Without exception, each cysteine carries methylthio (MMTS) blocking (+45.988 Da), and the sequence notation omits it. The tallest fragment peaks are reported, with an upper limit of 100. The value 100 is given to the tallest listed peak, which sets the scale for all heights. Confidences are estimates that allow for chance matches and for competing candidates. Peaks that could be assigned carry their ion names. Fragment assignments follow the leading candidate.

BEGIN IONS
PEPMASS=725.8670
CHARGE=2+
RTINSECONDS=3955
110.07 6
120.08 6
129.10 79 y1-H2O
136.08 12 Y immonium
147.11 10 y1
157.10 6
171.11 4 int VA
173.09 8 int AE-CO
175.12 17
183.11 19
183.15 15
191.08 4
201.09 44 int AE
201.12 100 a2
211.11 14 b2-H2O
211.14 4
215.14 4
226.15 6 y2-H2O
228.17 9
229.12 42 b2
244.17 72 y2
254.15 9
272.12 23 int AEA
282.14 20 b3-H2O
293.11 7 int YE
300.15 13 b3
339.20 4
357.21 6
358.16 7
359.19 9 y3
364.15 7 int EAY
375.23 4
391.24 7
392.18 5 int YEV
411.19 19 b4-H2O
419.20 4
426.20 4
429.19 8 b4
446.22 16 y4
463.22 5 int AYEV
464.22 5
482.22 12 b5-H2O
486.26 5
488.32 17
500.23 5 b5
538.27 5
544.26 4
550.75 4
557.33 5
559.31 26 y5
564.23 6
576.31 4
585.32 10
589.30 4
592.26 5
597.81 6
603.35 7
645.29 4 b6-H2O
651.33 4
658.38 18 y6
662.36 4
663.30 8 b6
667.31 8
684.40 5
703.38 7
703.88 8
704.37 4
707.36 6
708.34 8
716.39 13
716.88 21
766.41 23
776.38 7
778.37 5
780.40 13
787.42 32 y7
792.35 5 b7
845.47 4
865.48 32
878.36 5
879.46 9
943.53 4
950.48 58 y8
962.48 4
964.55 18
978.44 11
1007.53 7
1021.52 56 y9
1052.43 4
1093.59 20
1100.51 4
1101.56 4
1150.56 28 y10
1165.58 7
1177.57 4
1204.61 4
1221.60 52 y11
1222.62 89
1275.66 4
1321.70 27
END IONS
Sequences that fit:
  EVAEAYEVLSDPK with an M+1 precursor [90%]
Bond coverage: 11 of 12
Looks chimeric with: KVEEVVYDLSIR [z=2] - y1 175.12, b2 228.17, b3 357.21, y3 375.23, b4 486.26, y4 488.32, b5 585.32, y5 603.35, b6 684.40, y6 766.41, y7 865.48, b8 962.48, y8 964.55, y9 1093.59, y11 1321.70

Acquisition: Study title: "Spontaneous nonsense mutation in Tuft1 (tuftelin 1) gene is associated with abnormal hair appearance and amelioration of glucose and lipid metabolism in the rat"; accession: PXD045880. Sample source (organism): Rattus norvegicus. Proteins were cut into peptides with trypsin. Fragmentation by HCD; spectra measured on Orbitrap Exploris 480.